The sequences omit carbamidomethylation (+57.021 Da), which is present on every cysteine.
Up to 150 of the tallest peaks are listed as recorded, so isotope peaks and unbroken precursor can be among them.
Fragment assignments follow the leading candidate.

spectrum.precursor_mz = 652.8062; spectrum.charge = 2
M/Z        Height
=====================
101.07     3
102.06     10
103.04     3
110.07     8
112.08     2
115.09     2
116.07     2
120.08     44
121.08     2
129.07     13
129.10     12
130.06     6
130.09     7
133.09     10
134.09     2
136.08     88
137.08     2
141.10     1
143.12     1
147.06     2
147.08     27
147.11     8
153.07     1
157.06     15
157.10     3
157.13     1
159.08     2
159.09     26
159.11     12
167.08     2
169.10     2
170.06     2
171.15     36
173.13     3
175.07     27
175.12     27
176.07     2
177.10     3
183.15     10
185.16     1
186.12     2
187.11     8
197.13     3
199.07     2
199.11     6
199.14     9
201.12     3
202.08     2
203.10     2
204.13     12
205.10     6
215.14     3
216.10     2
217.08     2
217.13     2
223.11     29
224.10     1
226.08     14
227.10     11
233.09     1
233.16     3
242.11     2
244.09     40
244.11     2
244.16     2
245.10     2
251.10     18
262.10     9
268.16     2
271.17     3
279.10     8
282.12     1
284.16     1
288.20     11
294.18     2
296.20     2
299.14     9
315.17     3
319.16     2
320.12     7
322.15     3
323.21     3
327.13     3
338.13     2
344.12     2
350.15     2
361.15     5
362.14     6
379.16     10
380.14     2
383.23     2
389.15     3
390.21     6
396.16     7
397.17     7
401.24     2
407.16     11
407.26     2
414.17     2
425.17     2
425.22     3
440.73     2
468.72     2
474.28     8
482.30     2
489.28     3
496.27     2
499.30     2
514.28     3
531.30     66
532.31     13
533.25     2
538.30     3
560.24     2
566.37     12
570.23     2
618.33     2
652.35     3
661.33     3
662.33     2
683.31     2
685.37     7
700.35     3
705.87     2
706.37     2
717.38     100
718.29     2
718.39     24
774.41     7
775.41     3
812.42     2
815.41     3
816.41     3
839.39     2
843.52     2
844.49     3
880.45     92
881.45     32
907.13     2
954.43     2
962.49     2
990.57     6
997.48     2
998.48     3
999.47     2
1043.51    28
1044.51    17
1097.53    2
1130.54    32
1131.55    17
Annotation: 136.08 [imm(Y)], 137.08 [imm(Y) isotope], 147.08 [a2+], 157.06 [b2-H2O+], 159.09 [imm(W)], 175.07 [b2+], 175.12 [y1+], 223.11 [int(SY-CO)], 233.09 [int(SY-H2O)], 244.09 [b3-H2O+], 245.10 [b3-H2O+ isotope], 251.10 [int(SY)], 262.10 [b3+], 271.17 [y2-NH3+], 288.20 [y2+], 299.14 [int(YY-CO)], 320.12 [int(SSY-H2O)], 322.15 [int(YW-CO)], 327.13 [int(YY)], 338.13 [int(SSY)], 350.15 [int(YW)], 396.16 [int(SYY-H2O)], 407.16 [b4-H2O+], 414.17 [int(SYY)], 425.17 [b4+], 440.73 [y6++], 474.28 [y3+], 514.28 [y4-NH3+], 531.30 [y4+], 532.31 [y4+ isotope], 700.35 [y5-NH3+], 717.38 [y5+], 718.39 [y5+ isotope], 880.45 [y6+], 881.45 [y6+ isotope], 1043.51 [y7+], 1044.51 [y7+ isotope], 1130.54 [y8+], 1131.55 [y8+ isotope]
Candidate: SSSYYWGWIR
Reliability: very high
Modifications: none; Chemical formula: C63H81N15O16; Calculated mass: 1303.5986 Da; Error: -0.6 ppm; Share of listed intensity explained: 62%; Organism: Homo sapiens; Observed mass: 1303.598 Da; Order not shown by the fragments: none

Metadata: Source species: Homo sapiens. Sample conditions: material: serum antibodies; extract: desmoglein affinity column unbound fraction; method: LC-MS/MS, Q Exactive Plus. Fragmentation was done with HCD.